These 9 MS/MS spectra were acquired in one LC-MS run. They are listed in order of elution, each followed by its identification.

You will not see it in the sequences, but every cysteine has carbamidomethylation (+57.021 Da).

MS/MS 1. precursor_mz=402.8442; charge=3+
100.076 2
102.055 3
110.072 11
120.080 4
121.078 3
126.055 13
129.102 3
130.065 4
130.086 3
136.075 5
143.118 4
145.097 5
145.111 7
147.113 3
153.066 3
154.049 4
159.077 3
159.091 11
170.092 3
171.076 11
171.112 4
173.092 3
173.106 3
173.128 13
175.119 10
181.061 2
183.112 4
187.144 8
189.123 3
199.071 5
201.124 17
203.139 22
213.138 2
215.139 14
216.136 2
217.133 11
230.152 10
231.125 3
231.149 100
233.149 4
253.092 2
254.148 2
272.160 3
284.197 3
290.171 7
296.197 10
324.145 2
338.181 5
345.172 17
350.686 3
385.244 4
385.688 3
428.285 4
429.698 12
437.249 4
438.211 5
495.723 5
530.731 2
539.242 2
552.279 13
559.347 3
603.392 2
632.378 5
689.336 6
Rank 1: ESDWHDVYR
Conf.: near certain
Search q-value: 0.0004
Protein match: Peptidase S9 prolyl oligopeptidase catalytic domain-containing protein (LOC112273389, A0A2K1IUG0)
Taxon: Physcomitrium patens
Fragment matches:
100.076 2 ?
102.055 3 a1
110.072 11 imm. H
120.080 4 ?
121.078 3 ?
126.055 13 ?
129.102 3 ?
130.065 4 ?
130.086 3 ?
136.075 5 imm. Y
143.118 4 ?
145.097 5 ?
145.111 7 ?
147.113 3 ?
153.066 3 ?
154.049 4 ?
159.077 3 ?
159.091 11 imm. W
170.092 3 ?
171.076 11 ?
171.112 4 ?
173.092 3 ?
173.106 3 ?
173.128 13 ?
175.119 10 y1
181.061 2 ?
183.112 4 ?
187.144 8 ?
189.123 3 ?
199.071 5 b2-18
201.124 17 ?
203.139 22 ?
213.138 2 ?
215.139 14 ?
216.136 2 ?
217.133 11 ?
230.152 10 ?
231.125 3 ?
231.149 100 ?
233.149 4 ?
253.092 2 ?
254.148 2 ?
272.160 3 ?
284.197 3 ?
290.171 7 ?
296.197 10 ?
324.145 2 ?
338.181 5 y2
345.172 17 y5^2+
350.686 3 ?
385.244 4 ?
385.688 3 ?
428.285 4 ?
429.698 12 y6-17^2+
437.249 4 y3
438.211 5 y6^2+
495.723 5 y7^2+
530.731 2 y8-17^2+
539.242 2 y8^2+
552.279 13 y4
559.347 3 ?
603.392 2 ?
632.378 5 ?
689.336 6 y5

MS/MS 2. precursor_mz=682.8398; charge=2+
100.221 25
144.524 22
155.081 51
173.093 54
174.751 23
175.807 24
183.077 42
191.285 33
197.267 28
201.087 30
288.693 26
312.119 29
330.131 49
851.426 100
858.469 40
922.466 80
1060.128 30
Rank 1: EAELAGQM(ox)IGTTK
Conf.: very likely
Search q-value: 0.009
Fragment matches:
100.221 25 ?
144.524 22 ?
155.081 51 ?
173.093 54 a2
174.751 23 ?
175.807 24 ?
183.077 42 b2-18
191.285 33 ?
197.267 28 ?
201.087 30 b2
288.693 26 ?
312.119 29 b3-18
330.131 49 b3
851.426 100 y8
858.469 40 y9-64
922.466 80 y9
1060.128 30 ?

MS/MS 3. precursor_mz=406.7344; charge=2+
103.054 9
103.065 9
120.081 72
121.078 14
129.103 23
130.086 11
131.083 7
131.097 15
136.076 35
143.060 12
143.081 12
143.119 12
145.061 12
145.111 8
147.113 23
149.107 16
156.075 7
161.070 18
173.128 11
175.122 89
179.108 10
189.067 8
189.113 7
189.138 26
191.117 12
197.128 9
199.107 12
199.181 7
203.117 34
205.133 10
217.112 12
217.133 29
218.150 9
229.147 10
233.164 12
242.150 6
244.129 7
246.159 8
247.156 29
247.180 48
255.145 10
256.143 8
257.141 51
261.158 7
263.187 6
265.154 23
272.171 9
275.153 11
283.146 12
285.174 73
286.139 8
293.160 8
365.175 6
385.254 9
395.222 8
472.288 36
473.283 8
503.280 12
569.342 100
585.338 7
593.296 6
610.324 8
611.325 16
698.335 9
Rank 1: SGVPSLPR
Conf.: near certain
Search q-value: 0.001
Fragment matches:
103.054 9 ?
103.065 9 ?
120.081 72 ?
121.078 14 ?
129.103 23 ?
130.086 11 ?
131.083 7 ?
131.097 15 ?
136.076 35 ?
143.060 12 ?
143.081 12 ?
143.119 12 ?
145.061 12 b2
145.111 8 ?
147.113 23 ?
149.107 16 ?
156.075 7 ?
161.070 18 ?
173.128 11 ?
175.122 89 y1
179.108 10 ?
189.067 8 ?
189.113 7 ?
189.138 26 ?
191.117 12 ?
197.128 9 ?
199.107 12 ?
199.181 7 ?
203.117 34 ?
205.133 10 ?
217.112 12 ?
217.133 29 ?
218.150 9 ?
229.147 10 ?
233.164 12 ?
242.150 6 ?
244.129 7 b3
246.159 8 ?
247.156 29 ?
247.180 48 ?
255.145 10 y2-17
256.143 8 ?
257.141 51 ?
261.158 7 ?
263.187 6 ?
265.154 23 ?
272.171 9 y2
275.153 11 ?
283.146 12 ?
285.174 73 y5^2+
286.139 8 ?
293.160 8 ?
365.175 6 ?
385.254 9 y3
395.222 8 ?
472.288 36 y4
473.283 8 ?
503.280 12 ?
569.342 100 y5
585.338 7 ?
593.296 6 ?
610.324 8 ?
611.325 16 ?
698.335 9 ?

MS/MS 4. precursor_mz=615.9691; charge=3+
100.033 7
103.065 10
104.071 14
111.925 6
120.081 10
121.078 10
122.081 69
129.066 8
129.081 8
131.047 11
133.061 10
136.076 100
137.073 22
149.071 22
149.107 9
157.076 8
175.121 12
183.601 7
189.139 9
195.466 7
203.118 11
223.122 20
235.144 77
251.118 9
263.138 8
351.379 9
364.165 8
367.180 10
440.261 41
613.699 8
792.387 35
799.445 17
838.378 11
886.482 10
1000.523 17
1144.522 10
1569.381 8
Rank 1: YVGPEYHNSPYVPAPR
Conf.: very likely
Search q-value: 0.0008
Protein match: Uncharacterized protein (LOC112280399, A0A7I4DE27)
Taxon: Physcomitrium patens
Fragment matches:
100.033 7 ?
103.065 10 ?
104.071 14 ?
111.925 6 ?
120.081 10 ?
121.078 10 ?
122.081 69 ?
129.066 8 ?
129.081 8 ?
131.047 11 ?
133.061 10 ?
136.076 100 imm. Y
137.073 22 ?
149.071 22 ?
149.107 9 ?
157.076 8 ?
175.121 12 y1
183.601 7 ?
189.139 9 ?
195.466 7 ?
203.118 11 ?
223.122 20 ?
235.144 77 a2
251.118 9 ?
263.138 8 b2
351.379 9 ?
364.165 8 ?
367.180 10 ?
440.261 41 y4
613.699 8 ?
792.387 35 y14^2+
799.445 17 y7
838.378 11 ?
886.482 10 y8
1000.523 17 y9
1144.522 10 b10
1569.381 8 ?

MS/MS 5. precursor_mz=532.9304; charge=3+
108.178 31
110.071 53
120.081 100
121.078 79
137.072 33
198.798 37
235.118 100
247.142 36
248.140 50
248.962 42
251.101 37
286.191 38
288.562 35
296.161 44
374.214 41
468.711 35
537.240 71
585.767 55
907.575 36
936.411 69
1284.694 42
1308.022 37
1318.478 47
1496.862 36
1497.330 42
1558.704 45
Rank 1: EALLPHFGAGDDAGAR
Conf.: very likely
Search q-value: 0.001
Protein match: Alpha/beta hydrolase fold-5 domain-containing protein (LOC112295134, A0A2K1J208)
Taxon: Physcomitrium patens
Fragment matches:
108.178 31 ?
110.071 53 imm. H
120.081 100 imm. F
121.078 79 ?
137.072 33 ?
198.798 37 ?
235.118 100 ?
247.142 36 ?
248.140 50 ?
248.962 42 ?
251.101 37 ?
286.191 38 ?
288.562 35 ?
296.161 44 b3-18
374.214 41 y4
468.711 35 y10^2+
537.240 71 y11^2+
585.767 55 y12^2+
907.575 36 ?
936.411 69 y10
1284.694 42 ?
1308.022 37 ?
1318.478 47 ?
1496.862 36 ?
1497.330 42 ?
1558.704 45 ?

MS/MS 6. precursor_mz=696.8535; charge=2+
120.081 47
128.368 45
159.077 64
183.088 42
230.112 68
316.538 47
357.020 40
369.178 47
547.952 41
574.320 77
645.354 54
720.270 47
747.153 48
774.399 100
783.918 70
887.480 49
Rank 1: TGAEFLEAPVSGSK
Conf.: very likely
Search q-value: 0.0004
Protein match: Uncharacterized protein (LOC112276142, A0A7I4CH83)
Taxon: Physcomitrium patens
Fragment matches:
120.081 47 imm. F
128.368 45 ?
159.077 64 b2
183.088 42 ?
230.112 68 b3
316.538 47 ?
357.020 40 ?
369.178 47 ?
547.952 41 ?
574.320 77 y6
645.354 54 y7
720.270 47 ?
747.153 48 ?
774.399 100 y8
783.918 70 ?
887.480 49 y9

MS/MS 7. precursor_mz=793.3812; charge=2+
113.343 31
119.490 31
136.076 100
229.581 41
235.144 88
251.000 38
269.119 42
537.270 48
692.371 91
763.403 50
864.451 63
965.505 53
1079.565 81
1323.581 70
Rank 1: VYDENTTAGAEIFR
Conf.: very likely
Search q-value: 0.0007
Protein match: Methyltransferase type 11 domain-containing protein (LOC112287350, A0A2K1JXE7)
Taxon: Physcomitrium patens
Fragment matches:
113.343 31 ?
119.490 31 ?
136.076 100 imm. Y
229.581 41 ?
235.144 88 a2
251.000 38 ?
269.119 42 ?
537.270 48 ?
692.371 91 y6
763.403 50 y7
864.451 63 y8
965.505 53 y9
1079.565 81 y10
1323.581 70 ?

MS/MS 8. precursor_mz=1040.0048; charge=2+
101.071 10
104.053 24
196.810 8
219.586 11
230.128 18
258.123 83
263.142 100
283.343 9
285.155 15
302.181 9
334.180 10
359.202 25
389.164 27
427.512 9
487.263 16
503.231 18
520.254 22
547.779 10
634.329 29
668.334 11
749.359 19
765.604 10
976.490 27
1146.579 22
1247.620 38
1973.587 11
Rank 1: GVQCSGSGVTGINLDFGAPSR
Conf.: very likely
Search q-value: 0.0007
Protein match: Leucine-rich repeat-containing N-terminal plant-type domain-containing protein (LOC112273894, A0A7I4CB87)
Taxon: Physcomitrium patens
Fragment matches:
101.071 10 imm. Q
104.053 24 ?
196.810 8 ?
219.586 11 ?
230.128 18 ?
258.123 83 ?
263.142 100 ?
283.343 9 ?
285.155 15 b3
302.181 9 ?
334.180 10 ?
359.202 25 y3
389.164 27 ?
427.512 9 ?
487.263 16 y5
503.231 18 ?
520.254 22 ?
547.779 10 ?
634.329 29 y6
668.334 11 ?
749.359 19 y7
765.604 10 ?
976.490 27 y9
1146.579 22 y11
1247.620 38 y12
1973.587 11 ?

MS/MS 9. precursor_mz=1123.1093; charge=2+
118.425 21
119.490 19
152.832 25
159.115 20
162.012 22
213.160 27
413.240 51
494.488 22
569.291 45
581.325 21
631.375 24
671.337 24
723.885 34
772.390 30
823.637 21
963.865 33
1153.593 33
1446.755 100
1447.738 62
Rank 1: VLEAVLSSPPVPNAVTPSNPEK
Conf.: very likely
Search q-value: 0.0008
Protein match: Uncharacterized protein (LOC112275049, A0A2K1IMV6)
Taxon: Physcomitrium patens
Fragment matches:
118.425 21 ?
119.490 19 ?
152.832 25 ?
159.115 20 ?
162.012 22 ?
213.160 27 b2
413.240 51 b4
494.488 22 ?
569.291 45 ?
581.325 21 ?
631.375 24 ?
671.337 24 y6
723.885 34 y14^2+
772.390 30 y7
823.637 21 ?
963.865 33 ?
1153.593 33 y11
1446.755 100 y14
1447.738 62 ?

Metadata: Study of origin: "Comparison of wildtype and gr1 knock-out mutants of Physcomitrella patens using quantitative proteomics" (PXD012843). Species: Physcomitrium patens. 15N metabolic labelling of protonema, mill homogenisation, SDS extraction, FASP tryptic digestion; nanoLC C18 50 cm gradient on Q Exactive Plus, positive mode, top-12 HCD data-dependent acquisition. Sample conditions: material: protonema; treatment: low light; mixed genotypes: wild type background (plastid roGFP2 sensor line) and gr1 knockout. Digestion of the proteins employed trypsin. Peptide fragmentation: HCD.